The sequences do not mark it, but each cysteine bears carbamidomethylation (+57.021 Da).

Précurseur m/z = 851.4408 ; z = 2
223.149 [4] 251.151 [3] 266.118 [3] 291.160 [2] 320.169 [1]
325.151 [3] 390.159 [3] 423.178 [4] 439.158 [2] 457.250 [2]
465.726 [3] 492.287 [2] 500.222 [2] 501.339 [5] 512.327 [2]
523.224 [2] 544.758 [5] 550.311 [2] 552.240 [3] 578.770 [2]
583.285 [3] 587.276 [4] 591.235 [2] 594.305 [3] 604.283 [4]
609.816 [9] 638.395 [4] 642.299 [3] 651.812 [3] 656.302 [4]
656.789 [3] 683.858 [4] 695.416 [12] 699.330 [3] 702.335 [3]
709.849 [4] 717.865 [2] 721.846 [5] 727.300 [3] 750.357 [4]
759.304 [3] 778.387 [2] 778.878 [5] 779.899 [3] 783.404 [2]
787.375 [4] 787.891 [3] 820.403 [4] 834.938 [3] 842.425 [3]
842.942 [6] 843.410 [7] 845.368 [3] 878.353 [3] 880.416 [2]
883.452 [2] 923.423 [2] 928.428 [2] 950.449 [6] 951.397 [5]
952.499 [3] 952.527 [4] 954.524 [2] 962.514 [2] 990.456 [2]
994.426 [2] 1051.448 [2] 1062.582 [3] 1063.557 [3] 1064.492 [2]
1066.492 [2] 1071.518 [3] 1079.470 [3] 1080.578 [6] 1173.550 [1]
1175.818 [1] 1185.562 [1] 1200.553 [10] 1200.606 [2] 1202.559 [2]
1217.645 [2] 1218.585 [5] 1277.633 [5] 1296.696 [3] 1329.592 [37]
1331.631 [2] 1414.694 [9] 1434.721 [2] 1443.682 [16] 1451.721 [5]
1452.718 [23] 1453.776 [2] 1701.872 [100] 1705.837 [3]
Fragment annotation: 1701.872 [prec], 1329.592 [b11], 695.416 [y6], 1080.578 [y9], 842.942 [prec-NH3²⁺], 1451.721 [y12], 721.846 [b12²⁺], 501.339 [y4], 750.357 [b6], 656.302 [b11-H2O²⁺], 638.395 [y5], 952.527 [y8], 842.425 [prec-H2O²⁺], 251.151 [b2], 1062.582 [y9-H2O], 656.789 [b11-NH3²⁺], 1063.557 [y9-NH3], 500.222 [internal-SFHQ], 717.865 [y12-NH3²⁺], 1200.606 [y10-NH3], 1217.645 [y10], 778.387 [b13²⁺], 1064.492 [b9], 1434.721 [y12-NH3], 990.456 [b8-NH3], 523.224 [internal-HQEQ], 320.169 [b3-H2O]
Top hit: HISFHQEQGHQLLK
Reliability: 0.99
Mods: none
Calculated monoisotopic mass: 1700.8747 Da
Precursor error: -4.5 ppm
Share of listed intensity explained: 47%
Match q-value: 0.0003
From protein: Thiopurine S-methyltransferase (Tpmt, O55060)
Residues: 32-45
Neutral mass: 1700.867 Da

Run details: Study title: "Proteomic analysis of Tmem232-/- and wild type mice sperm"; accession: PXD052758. The sample was prepared from Mus musculus. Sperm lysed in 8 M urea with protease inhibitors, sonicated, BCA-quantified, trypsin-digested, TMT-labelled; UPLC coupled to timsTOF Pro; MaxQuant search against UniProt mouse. The peptides result from digestion with trypsin. Acquired on timsTOF Pro. Where isotope peaks gave a fragment's charge, it was converted to its singly charged m/z.